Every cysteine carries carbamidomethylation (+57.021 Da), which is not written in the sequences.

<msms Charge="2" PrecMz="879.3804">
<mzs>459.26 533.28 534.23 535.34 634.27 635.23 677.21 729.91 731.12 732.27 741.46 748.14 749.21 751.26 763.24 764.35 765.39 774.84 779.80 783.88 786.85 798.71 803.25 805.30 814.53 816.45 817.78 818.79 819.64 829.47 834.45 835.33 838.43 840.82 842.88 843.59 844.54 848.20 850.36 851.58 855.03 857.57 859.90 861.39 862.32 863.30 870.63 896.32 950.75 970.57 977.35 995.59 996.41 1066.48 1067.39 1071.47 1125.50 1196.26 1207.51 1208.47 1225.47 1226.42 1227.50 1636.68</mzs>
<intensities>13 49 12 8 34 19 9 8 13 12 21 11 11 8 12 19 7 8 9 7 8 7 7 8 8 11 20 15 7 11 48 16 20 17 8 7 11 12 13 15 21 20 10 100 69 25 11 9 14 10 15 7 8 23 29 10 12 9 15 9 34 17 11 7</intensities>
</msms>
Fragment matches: y(5) at 533.28; b(11) at 1225.47; y(6) at 634.27; y(10) at 1066.48; b(11) isotope at 1226.42; b(11)-H2O at 1207.51; b(9)-H2O at 977.35; b(4)-H2O at 459.26; y(5) isotope at 534.23; y(7) at 763.24; b(7) at 749.21; parent-H2O++ at 870.63; b(8) at 896.32
Proposed peptide: EAM(+15.99)ESQGFVETPSDSK, probability 99%
Mods: oxidation on M3
Formula: C72H112N18O31S
Calculated mass: 1756.7462 Da
Bonds covered: 6 of 15
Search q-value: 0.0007
From protein: Uncharacterized protein (KP509_35G044500, A0A8T2QGD8)
Protein positions: 155-170
Species: Ceratopteris richardii

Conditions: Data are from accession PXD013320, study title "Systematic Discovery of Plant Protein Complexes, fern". Sample source (organism): Ceratopteris richardii. Proteins were proteolysed with trypsin. The spectra were recorded on Orbitrap Fusion. The fragment scans are low resolution (about ±0.5 m/z).